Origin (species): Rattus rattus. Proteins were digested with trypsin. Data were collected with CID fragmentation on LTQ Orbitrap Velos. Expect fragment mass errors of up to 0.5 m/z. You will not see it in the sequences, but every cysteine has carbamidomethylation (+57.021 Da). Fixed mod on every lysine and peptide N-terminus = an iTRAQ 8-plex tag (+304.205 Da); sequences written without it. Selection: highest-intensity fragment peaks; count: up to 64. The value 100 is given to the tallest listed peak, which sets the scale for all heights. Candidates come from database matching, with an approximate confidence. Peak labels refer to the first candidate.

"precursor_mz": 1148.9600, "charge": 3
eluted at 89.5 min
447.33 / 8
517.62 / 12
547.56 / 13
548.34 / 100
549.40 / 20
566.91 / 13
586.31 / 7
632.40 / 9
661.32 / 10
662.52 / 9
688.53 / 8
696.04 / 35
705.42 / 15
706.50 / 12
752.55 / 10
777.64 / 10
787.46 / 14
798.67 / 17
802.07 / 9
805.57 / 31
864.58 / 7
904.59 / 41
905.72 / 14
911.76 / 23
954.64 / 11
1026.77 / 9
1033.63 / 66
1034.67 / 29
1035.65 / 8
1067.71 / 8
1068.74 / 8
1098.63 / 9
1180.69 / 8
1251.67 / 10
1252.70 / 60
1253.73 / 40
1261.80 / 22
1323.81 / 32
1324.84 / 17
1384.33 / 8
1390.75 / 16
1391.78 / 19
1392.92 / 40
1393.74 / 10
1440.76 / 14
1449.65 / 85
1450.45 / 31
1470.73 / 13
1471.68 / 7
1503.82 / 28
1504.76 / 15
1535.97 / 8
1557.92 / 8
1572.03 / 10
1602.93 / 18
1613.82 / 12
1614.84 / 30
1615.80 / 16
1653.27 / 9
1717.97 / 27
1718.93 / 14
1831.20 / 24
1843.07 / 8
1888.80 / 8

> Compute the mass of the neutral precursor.
M = (m/z − 1.00728) × 3 = 3443.858 Da.

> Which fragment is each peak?
m/z 548.34: y2 +PK
m/z 661.32: y3 +I
m/z 798.67: y4 +H
m/z 911.76: y5 +I
m/z 1026.77: y6 +D
m/z 1252.70: y8 +PE
m/z 1323.81: y9 +A
m/z 1470.73: y10 +F
m/z 1557.92: y11 +S
m/z 1614.84: y12 +G
m/z 864.58: y13^2 +I
m/z 1843.07: y14 +D
m/z 447.33: b2 +AA
m/z 805.57: b6
m/z 904.59: b7 +V
m/z 1033.63: b8 +E
m/z 1261.80: b10 +VE
m/z 1390.75: b11 +E
m/z 696.04: b11^2
m/z 1503.82: b12 +I
m/z 1602.93: b13 +V
m/z 802.07: b13^2
m/z 1717.97: b14 +D
m/z 1831.20: b15 +I
m/z 1392.92: b24^2
m/z 1449.65: b25^2 +I
m/z 688.53: b5-18
m/z 787.46: b6-18
m/z 549.40: y2 isotope
m/z 905.72: b7 isotope
m/z 1034.67: b8 isotope
m/z 1253.73: y8 isotope
m/z 1324.84: y9 isotope
m/z 1504.76: b12 isotope
m/z 1615.80: y12 isotope
m/z 1718.93: b14 isotope

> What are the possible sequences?
AAGTTVVEVEEIVDIGSFAPEDIHIPK (99%)

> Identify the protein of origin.
Succinyl-CoA:3-ketoacid coenzyme A transferase 1, mitochondrial (Oxct1, B2GV06, Rattus norvegicus), residues 237 to 263.

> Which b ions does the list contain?
b2, b6, b7, b8, b10, b11, b12, b13, b14, b15, b24 and b25.